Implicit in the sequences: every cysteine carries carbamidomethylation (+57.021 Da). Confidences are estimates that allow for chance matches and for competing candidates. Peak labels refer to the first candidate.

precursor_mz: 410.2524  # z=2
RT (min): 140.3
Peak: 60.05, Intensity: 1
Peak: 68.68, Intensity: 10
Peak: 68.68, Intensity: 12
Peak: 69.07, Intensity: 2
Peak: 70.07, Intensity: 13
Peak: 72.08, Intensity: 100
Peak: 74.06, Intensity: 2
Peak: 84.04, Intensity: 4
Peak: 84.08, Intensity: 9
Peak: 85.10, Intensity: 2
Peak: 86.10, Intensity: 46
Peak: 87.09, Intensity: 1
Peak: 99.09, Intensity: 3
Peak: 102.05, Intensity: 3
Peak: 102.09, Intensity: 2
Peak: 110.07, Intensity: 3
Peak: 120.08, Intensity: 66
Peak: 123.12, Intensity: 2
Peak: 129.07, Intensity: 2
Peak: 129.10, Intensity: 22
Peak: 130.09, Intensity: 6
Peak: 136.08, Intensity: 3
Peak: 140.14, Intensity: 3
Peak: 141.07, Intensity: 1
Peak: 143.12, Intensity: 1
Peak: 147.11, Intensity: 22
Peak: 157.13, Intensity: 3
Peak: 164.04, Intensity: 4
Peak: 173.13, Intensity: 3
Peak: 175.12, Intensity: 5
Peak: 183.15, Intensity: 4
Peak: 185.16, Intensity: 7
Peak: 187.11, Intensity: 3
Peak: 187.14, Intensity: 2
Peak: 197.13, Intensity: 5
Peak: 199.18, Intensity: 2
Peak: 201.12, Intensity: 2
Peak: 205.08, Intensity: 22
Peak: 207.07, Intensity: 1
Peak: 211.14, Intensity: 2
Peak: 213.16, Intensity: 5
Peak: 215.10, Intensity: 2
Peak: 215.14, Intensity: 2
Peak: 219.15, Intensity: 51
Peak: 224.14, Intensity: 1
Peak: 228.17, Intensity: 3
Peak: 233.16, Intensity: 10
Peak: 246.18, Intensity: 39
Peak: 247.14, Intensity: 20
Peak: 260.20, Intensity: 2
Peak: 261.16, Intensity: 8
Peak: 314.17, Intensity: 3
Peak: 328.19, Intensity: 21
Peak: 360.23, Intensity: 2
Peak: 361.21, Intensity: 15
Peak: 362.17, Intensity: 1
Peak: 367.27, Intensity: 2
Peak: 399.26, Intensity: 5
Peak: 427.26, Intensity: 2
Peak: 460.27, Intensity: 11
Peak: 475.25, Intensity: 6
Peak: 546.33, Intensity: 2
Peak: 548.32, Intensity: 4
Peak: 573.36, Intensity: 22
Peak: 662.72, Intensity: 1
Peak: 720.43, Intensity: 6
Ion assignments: [(147.11, "y1"), (260.20, "y2"), (460.27, "y4"), (573.36, "y5"), (720.43, "y6"), (247.14, "b2"), (360.23, "b3"), (129.10, "y1-H2O"), (130.09, "y1-NH3"), (219.15, "a2"), (233.16, "int FL-CO"), (261.16, "int FL"), (314.17, "int LAE"), (427.26, "int LAEL"), (72.08, "immonium V"), (84.04, "immonium E-H2O"), (84.08, "immonium K-NH3"), (86.10, "immonium L/I"), (102.05, "immonium E"), (120.08, "immonium F")]
Ranking: {"VFLAELK": "95%"}
PTMs: none; Matched intensity: 64%; Bonds covered: 5 of 6; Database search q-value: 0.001; Neutral mass: 818.490 Da; Residues the ladder does not order: A4-E5

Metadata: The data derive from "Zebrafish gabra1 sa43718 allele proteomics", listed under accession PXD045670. Material from Danio rerio was analysed. Conditions of this sample: material: whole brain homogenate. Enzymatic digestion was performed using trypsin. Instrument = Q Exactive.